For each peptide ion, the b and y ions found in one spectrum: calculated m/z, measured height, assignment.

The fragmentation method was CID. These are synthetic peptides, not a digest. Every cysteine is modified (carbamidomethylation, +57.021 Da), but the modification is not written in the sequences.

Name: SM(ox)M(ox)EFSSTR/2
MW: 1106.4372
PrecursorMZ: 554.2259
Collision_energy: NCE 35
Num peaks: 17
175.119 3 y1
235.075 25 b2
276.167 30 y2
299.153 1 y5++
363.199 19 y3
382.110 9 b3
437.192 9 y7++
450.231 53 y4
510.710 37 y8++
511.153 37 b4
597.299 45 y5
658.221 20 b5
726.342 34 y6
745.253 7 b6
832.285 6 b7
873.377 100 y7
933.333 2 b8

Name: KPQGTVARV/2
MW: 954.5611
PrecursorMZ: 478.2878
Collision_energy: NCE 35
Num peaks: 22
222.650 1 y4++
226.155 20 b2
256.645 1 b5++
273.174 1 y5++
274.187 2 y2
306.179 1 b6++
341.698 1 b7++
345.224 6 y3
354.214 3 b3
365.714 4 y7++
411.235 6 b4
414.240 100 y8++
419.748 19 b8++
444.293 5 y4
512.283 1 b5
545.341 4 y5
602.362 36 y6
611.351 2 b6
682.388 3 b7
730.421 33 y7
827.473 42 y8
838.489 1 b8

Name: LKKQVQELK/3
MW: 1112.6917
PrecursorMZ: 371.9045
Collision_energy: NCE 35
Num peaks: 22
147.113 15 y1
195.123 2 y3++
242.186 24 b2
249.674 3 b4++
259.153 7 y4++
260.197 75 y2
299.208 5 b5++
308.687 5 y5++
363.237 26 b6++
389.239 5 y3
427.758 86 b7++
436.764 100 y7++
484.300 30 b8++
498.340 5 b4
500.811 77 y8++
517.298 12 y4
597.408 4 b5
616.366 7 y5
725.467 2 b6
744.425 8 y6
854.509 1 b7
872.520 3 y7

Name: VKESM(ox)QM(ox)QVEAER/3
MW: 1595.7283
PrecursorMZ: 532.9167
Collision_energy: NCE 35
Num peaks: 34
175.119 3 y1
179.110 1 b3++
228.171 10 b2
252.624 1 y4++
296.144 1 b5++
302.158 3 y5++
304.162 4 y2
357.213 8 b3
360.173 1 b6++
366.188 3 y6++
375.199 20 y3
433.691 12 b7++
439.705 10 y7++
444.245 4 b4
497.720 28 b8++
504.241 100 y4
547.254 28 b9++
577.252 5 y9++
591.281 8 b5
603.310 39 y5
611.776 7 b10++
620.768 3 y10++
647.294 3 b11++
685.290 23 y11++
711.816 3 b12++
719.339 7 b6
731.368 16 y6
749.337 9 y12++
866.375 10 b7
878.404 2 y7
994.433 4 b8
1006.462 1 y8
1093.502 1 b9
1153.498 1 y9

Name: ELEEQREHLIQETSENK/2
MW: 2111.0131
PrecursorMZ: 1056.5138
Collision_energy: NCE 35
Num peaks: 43
372.177 2 b3
390.198 1 y3
477.230 11 y4
501.219 1 b4
526.244 1 b8++
531.277 1 y9++
578.278 23 y5
582.786 3 b9++
629.278 1 b5
639.328 2 b10++
664.328 1 y11++
703.357 5 b11++
707.321 22 y6
742.379 3 y12++
767.878 15 b12++
785.379 13 b6
806.408 31 y13++
818.402 39 b13++
835.379 38 y7
861.918 16 b14++
870.929 30 y14++
914.421 28 b7
926.440 29 b15++
935.451 10 y15++
948.463 43 y8
983.461 100 b16++
991.993 66 y16++
1051.480 1 b8
1061.547 9 y9
1164.564 53 b9
1198.606 29 y10
1277.648 96 b10
1327.649 8 y11
1405.707 35 b11
1483.750 5 y12
1534.750 32 b12
1611.808 1 y13
1635.797 9 b13
1722.829 4 b14
1740.851 1 y14
1851.872 15 b15
1869.894 1 y15
1965.915 1 b16

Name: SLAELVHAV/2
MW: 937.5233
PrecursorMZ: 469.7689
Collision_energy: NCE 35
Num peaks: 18
189.123 3 y2
201.123 33 b2
213.129 1 y4++
272.160 15 b3
326.182 24 y3
369.711 10 y7++
375.711 1 b7++
401.203 8 b4
411.229 9 b8++
425.251 26 y4
426.253 12 y8++
514.287 13 b5
538.335 15 y5
613.356 14 b6
667.377 21 y6
738.414 100 y7
750.414 7 b7
821.452 4 b8

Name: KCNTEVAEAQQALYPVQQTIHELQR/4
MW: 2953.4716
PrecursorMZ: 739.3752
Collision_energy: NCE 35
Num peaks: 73
228.126 1 y5+++
265.821 1 y6+++
273.156 1 y4++
289.133 1 b2
299.503 1 y7+++
303.178 1 y2
317.137 1 b5++
342.189 1 y8+++
366.671 1 b6++
398.227 1 y6++
402.189 1 b7++
403.176 1 b3
416.262 1 y3
417.898 1 y10+++
450.249 2 y11+++
466.711 4 b8++
502.229 9 b9++
504.223 4 b4
504.604 4 y12+++
542.298 1 y13+++
545.304 2 y4
566.259 10 b10++
576.810 2 y9++
608.664 6 y15+++
626.344 4 y10++
630.288 29 b11++
633.266 6 b5
651.350 11 y16+++
665.806 35 b12++
674.870 47 y11++
675.029 47 y17+++
682.363 5 y5
718.043 15 y18+++
722.348 29 b13++
732.334 6 b6
756.402 73 y12++
774.745 1 y20+++
795.447 6 y6
803.372 12 b7
812.944 100 y13++
817.759 3 y21+++
847.080 3 b22+++
848.462 96 y14++
851.442 1 y22+++
852.406 4 b15++
889.456 2 y23+++
896.495 2 y7
901.941 2 b16++
912.492 48 y15++
927.461 2 b24+++
932.414 13 b8
942.799 4 y24+++
965.970 3 b17++
976.521 20 y16++
1003.451 9 b9
1012.040 8 y17++
1024.553 2 y8
1029.999 1 b18++
1076.561 3 y18++
1080.523 1 b19++
1112.079 2 y19++
1131.510 4 b10
1152.612 1 y9
1161.614 1 y20++
1205.595 1 b21++
1226.135 1 y21++
1251.680 1 y10
1259.568 1 b11
1276.659 1 y22++
1326.658 1 b23++
1330.606 1 b12
1333.680 1 y23++
1348.733 1 y11